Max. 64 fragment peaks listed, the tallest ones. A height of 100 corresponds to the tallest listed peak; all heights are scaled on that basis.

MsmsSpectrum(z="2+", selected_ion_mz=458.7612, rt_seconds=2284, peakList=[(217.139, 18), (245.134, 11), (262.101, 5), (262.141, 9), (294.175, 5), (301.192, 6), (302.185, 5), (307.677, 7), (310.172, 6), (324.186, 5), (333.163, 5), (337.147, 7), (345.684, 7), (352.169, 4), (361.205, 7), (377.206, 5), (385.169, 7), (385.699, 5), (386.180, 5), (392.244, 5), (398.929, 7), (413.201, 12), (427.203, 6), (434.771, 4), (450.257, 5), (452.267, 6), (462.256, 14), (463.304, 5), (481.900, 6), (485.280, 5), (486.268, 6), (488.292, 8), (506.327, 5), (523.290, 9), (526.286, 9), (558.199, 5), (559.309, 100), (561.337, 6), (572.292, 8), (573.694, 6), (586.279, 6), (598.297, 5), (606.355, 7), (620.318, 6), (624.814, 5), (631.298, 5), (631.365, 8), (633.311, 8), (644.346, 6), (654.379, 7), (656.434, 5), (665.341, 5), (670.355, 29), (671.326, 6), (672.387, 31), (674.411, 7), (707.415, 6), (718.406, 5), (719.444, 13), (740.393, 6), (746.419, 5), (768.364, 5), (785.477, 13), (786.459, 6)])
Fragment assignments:
ion	m/z
y2 +DK	262.141
y3 +V	361.205
y4 +T	462.256
y5 +P	559.309
y6 +I	672.387
y7 +L	785.477
b2 +ML	245.134
y6-H2O	654.379
a2	217.139
prec-NH3++	450.257
int(PTVD)	413.201
Assignment: MLIPTVDK
Assignment confidence: 99%
Mods: none
Elemental formula: C41H73N9O12S
Calculated monoisotopic mass: 915.5099 Da
Intensity explained: 40%
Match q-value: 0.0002

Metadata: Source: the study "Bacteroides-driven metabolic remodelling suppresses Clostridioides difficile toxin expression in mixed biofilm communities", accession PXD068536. Sample species: Phocaeicola dorei CL02T00C15. Conditions of this sample: strain: CL02T00C15; medium: SAB+ broth. The peptides result from digestion with trypsin. Instrument | timsTOF Pro.